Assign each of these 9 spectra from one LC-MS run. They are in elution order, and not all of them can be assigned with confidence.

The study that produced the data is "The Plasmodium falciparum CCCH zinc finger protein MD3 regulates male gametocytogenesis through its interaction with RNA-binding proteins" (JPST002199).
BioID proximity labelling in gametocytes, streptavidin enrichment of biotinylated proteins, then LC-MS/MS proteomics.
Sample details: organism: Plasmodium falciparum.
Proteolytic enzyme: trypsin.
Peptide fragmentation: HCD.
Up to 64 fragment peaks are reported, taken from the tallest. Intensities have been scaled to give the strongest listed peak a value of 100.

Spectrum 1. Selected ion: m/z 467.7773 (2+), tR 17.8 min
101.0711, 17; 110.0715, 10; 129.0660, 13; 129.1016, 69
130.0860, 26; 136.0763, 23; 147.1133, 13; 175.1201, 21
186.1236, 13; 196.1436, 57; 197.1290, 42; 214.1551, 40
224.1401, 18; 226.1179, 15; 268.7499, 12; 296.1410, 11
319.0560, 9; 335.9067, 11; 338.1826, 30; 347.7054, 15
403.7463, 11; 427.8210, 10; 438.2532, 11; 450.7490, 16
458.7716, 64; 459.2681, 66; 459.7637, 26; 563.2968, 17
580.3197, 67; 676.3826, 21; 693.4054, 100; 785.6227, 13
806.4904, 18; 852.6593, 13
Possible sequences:
  QLLNKYR (confidence 0.90)
Modified residues: none | Matched intensity: 56% | Observed mass: 933.540 Da | Residues whose order the peaks leave open: N4-K5
Interpreted peaks:
693.4054	y5
580.3197	y4
459.2681	parent-17^2+
458.7716	parent-18^2+
214.1551	a2
338.1826	y2
136.0763	immonium Y
676.3826	y5-17
175.1201	y1
806.4904	y6
224.1401	b2-18
101.0711	a1
563.2968	y4-17
403.7463	y6^2+

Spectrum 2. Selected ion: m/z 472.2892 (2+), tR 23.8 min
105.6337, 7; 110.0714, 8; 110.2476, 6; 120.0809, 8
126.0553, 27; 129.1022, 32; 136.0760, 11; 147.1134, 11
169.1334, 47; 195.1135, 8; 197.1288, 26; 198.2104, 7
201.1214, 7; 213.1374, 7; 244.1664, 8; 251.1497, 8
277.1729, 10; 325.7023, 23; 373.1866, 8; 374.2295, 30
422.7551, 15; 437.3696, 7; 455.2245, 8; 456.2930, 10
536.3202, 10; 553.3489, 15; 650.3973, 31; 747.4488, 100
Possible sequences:
  VPPPPPIAR (confidence 0.90)
Modified residues: none | Matched intensity: 66% | Observed mass: 942.564 Da | Residues whose order the peaks leave open: P6-R9
Interpreted peaks:
747.4488	y7
169.1334	a2
650.3973	y6
374.2295	y7^2+
197.1288	b2
325.7023	y6^2+
553.3489	y5
422.7551	y8^2+
456.2930	y4
536.3202	y5-17
277.1729	y5^2+
195.1135	int(PP)

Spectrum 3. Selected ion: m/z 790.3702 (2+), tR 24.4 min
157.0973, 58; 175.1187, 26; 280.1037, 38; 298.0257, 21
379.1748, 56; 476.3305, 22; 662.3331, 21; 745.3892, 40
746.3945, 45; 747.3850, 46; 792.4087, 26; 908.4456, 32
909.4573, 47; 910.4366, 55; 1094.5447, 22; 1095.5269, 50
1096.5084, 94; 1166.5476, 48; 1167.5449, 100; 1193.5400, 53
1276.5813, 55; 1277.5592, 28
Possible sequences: unassigned
Observed mass: 1578.726 Da

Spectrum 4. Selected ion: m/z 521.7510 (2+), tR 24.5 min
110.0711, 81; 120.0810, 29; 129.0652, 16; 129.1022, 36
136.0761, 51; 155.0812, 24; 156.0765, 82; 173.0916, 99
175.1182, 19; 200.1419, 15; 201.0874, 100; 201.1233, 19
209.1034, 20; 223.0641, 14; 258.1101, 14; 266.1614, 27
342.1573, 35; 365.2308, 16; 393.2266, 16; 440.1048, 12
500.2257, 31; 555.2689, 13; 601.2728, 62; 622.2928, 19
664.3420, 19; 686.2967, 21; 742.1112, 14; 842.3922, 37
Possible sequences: not identified
Observed mass: 1041.487 Da

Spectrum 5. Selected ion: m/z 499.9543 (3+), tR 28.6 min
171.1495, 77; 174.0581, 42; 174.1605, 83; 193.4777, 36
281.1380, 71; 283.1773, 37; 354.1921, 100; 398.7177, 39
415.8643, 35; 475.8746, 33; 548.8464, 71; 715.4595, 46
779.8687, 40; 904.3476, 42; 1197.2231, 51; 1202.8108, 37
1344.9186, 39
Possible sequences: unidentified
Observed mass: 1496.841 Da

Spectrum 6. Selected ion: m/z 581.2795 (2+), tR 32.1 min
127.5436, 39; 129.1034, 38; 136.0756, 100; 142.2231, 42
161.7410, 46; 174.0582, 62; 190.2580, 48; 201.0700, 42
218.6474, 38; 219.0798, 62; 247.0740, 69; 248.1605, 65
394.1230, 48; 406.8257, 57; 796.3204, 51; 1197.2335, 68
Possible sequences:
  MDYDYILTK (confidence 0.50)
  another sequence or form (confidence 0.50)
Observed mass: 1160.544 Da
Interpreted peaks:
136.0756	immonium Y
247.0740	b2
248.1605	y2
219.0798	a2
394.1230	int(DYD)
129.1034	y1-18

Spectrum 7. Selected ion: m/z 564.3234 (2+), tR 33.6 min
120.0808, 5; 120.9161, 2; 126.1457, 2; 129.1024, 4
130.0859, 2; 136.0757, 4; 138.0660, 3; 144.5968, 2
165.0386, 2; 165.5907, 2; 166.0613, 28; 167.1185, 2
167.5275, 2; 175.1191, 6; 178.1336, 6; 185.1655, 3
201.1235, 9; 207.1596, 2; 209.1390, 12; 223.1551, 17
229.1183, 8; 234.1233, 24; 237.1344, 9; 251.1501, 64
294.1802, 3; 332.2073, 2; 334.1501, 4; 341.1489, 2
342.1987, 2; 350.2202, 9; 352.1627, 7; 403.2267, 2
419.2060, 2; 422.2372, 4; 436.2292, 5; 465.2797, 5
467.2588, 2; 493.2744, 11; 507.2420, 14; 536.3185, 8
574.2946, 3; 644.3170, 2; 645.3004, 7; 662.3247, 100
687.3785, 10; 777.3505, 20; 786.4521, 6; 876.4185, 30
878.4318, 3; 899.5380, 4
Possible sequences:
  DILVLNGEVR (confidence 0.80)
  another sequence or form (confidence 0.20)
Observed mass: 1126.632 Da
Interpreted peaks:
687.3785	y6
201.1235	a2
229.1183	b2
175.1191	y1
786.4521	y7
899.5380	y8
574.2946	y5
342.1987	b3
403.2267	y3
Likely interfering peptide: LHVDPENFR/2 at m/z 563.79, with b2 251.1501, b3 350.2202, y3 436.2292, y5 662.3247, y6 777.3505, y7 876.4185

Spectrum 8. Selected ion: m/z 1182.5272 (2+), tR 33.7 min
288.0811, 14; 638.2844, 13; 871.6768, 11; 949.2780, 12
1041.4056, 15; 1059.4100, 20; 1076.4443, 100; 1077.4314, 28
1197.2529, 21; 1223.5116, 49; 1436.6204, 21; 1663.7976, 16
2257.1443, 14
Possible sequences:
  GDDINSVNLNVFPQNC(cam)NSNDK (confidence 0.60)
  another sequence or form (confidence 0.40)
Observed mass: 2363.040 Da
Interpreted peaks:
1076.4443	y9
1223.5116	y10
1436.6204	y12
1059.4100	y9-17
288.0811	b3

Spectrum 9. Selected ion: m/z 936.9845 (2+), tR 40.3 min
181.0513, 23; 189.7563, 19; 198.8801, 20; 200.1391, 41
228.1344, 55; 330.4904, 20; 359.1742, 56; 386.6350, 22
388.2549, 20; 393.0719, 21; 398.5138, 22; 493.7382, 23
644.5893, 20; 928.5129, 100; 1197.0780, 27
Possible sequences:
  NIMLMDNIPQDSLLQK (confidence 0.85)
  another sequence or form (confidence 0.15)
Modified residues: none | Matched intensity: 56% | Observed mass: 1871.954 Da | Residues whose order the peaks leave open: N1-I2, L4-I8, P9-L13, L14-K16
Interpreted peaks:
928.5129	y8
359.1742	b3
228.1344	b2
200.1391	a2
388.2549	y3